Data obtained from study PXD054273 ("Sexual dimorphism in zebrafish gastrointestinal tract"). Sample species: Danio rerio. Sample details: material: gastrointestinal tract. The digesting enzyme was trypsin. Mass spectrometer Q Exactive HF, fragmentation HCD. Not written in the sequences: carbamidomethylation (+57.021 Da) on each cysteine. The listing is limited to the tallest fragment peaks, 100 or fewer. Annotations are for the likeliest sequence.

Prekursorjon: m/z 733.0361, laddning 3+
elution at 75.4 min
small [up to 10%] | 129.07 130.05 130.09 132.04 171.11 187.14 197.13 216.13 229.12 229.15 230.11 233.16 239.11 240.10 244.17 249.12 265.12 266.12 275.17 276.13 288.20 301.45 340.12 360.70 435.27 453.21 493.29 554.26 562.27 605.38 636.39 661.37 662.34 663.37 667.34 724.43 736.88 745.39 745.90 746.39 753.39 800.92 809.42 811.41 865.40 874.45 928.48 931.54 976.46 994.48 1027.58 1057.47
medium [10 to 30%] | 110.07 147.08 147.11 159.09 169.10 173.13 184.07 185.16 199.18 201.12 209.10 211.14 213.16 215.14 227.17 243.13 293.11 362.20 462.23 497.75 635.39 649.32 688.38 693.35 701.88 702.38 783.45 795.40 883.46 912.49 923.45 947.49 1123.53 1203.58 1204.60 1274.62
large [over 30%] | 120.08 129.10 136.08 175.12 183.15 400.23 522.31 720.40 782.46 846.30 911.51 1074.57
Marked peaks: y1 +R (175.12), y2 +I (288.20), y3 +F (435.27), y4 +S (522.31), y5 +L (635.39), y6 +F (782.46), y7 +E (911.51), y8 +Y (1074.57), y9 +E (1203.58), y10 +A (1274.62), b3 +DSH (340.12), b4 +I (453.21), b5 +T (554.26), b6 +L (667.34), b7 +Q (795.40), b8 +Q (923.45), b8²⁺ (462.23), b9 +A (994.48), b9²⁺ (497.75), b10 +E (1123.53), b10²⁺ (562.27), y11-NH3²⁺ (693.35), b6-H2O (649.32), H immonium (110.07), F immonium (120.08), Y immonium (136.08)
Peptide candidates:
1. DSHITLQQAEYEFLSFIR - 0.99
Error: +0.6 ppm; Share of listed intensity explained: 37%; Backbone bonds with an ion: 15 of 17; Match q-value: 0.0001; Neutral mass: 2196.086 Da; Order not fixed by the main ion series: D1-H3